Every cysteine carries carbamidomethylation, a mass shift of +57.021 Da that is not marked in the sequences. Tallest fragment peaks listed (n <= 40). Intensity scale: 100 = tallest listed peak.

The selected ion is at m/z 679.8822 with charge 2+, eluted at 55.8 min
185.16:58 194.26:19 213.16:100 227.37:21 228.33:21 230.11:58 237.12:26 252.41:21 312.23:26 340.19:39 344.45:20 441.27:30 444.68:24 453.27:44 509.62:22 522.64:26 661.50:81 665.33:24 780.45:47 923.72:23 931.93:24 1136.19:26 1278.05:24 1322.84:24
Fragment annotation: {"b2": 213.16, "a2": 185.16, "b7": 780.45, "internal PLEL": 453.27, "internal EPL": 340.19, "b4": 441.27, "y2": 237.12, "b3": 312.23}
Best match: IVVEPLELTQAF (prob. 90%)
Elemental formula: C64H103N13O19
Calculated monoisotopic mass: 1357.7493 Da
Explained intensity: 45%
Organism: Chaetomium thermophilum
Termini: one end was not made by the enzyme

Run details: Derived from Thermochaetoides thermophila. The sample: material: purified mitochondrial complex I. Proteins were cut into peptides with trypsin. MS instrument: Orbitrap Fusion Lumos | fragmentation: HCD.